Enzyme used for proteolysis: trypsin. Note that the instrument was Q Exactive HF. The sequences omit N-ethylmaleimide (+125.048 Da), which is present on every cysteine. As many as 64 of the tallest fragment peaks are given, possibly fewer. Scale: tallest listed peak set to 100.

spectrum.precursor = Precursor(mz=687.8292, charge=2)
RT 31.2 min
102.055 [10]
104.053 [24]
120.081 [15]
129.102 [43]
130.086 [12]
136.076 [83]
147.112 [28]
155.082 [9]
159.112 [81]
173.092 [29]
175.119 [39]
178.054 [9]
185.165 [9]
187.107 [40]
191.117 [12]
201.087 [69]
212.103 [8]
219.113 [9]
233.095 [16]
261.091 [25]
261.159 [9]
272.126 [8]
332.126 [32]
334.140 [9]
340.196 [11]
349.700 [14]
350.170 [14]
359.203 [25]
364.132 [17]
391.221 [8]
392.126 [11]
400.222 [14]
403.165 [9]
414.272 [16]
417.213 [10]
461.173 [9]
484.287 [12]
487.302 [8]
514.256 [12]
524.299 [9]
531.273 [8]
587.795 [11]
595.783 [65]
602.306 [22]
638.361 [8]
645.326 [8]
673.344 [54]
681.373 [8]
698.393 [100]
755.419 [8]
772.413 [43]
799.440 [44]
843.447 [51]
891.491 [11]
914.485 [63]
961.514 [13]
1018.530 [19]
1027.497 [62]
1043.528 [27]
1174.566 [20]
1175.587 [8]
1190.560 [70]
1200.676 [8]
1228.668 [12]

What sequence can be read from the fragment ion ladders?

At charge 2+, a precursor m/z of 687.8292 gives a neutral mass of 1373.644 Da.

y series, C-terminal end first, starting from the mass of water plus a proton (19.018):
y1 175.119: +156.101 = R
y3 531.273: +356.154 = possibly C(+125.05) + K (order not shown)
y4 602.306: +71.033 = A
y5 673.344: +71.038 = A
y6 772.413: +99.069 = V
y7 843.447: +71.034 = A
y8 914.485: +71.038 = A
y9 1043.528: +129.043 = E
y10 1174.566: +131.038 = M
Final y -> MH+: 200.09 = possibly A + E (order not shown)

b series, N-terminal end first, starting from the mass of a proton (1.007):
b2 201.087: +200.080 = possibly A + E (order not shown)
b3 332.126: +131.039 = M
b4 461.173: +129.047 = E

These singly charged ions give only part of the sequence: <200.080>MEAAVAA<356.154>R.

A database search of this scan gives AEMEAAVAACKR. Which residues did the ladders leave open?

The gap of 200.080 is AE, calculated 200.080.
The gap of 356.154 is C[Nethylmaleimide]K, calculated 356.152.
Its calculated mass is 1373.643 Da, and the precursor gives 1373.644.

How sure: very strong
Ion assignments: E immonium at 102.06 | M immonium at 104.05 | a2 at 173.09 | y1 at 175.12 | b2 at 201.09 | EAA internal at 272.13 | b3 at 332.13 | MEAA internal at 403.17 | b4 at 461.17 | y3 at 531.27 | y4 at 602.31 | y5 at 673.34 | y6 at 772.41 | y7 at 843.45 | y8 at 914.49 | y9 at 1043.53 | y10 at 1174.57